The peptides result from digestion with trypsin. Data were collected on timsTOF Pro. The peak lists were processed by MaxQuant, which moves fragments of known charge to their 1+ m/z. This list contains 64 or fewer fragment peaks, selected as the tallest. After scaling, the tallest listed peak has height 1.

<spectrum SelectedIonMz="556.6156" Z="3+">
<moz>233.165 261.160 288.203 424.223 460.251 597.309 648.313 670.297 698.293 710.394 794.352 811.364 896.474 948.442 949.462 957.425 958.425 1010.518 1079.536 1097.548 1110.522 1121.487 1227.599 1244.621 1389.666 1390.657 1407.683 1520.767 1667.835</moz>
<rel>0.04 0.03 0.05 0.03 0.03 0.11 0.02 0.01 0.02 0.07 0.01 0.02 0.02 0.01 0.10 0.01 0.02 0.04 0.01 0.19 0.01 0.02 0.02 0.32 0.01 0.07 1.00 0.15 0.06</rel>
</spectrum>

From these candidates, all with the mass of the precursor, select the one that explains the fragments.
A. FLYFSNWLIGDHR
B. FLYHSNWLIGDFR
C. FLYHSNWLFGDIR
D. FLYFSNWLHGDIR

Candidate D. Matched b and y ions per candidate: 10 for A, 7 for B, 9 for C and 12 for D.

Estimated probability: 99%
Annotated peaks: 1407.683 y11, 1244.621 y10, 1097.548 y9, 1520.767 y12, 597.309 y5, 710.394 y6, 1390.657 y11-NH3, 1667.835 prec, 288.203 y2, 1010.518 y8, 233.165 a2, 460.251 y4, 424.223 b3, 261.160 b2, 896.474 y7, 1227.599 y10-NH3, 1079.536 y9-H2O, 1389.666 y11-H2O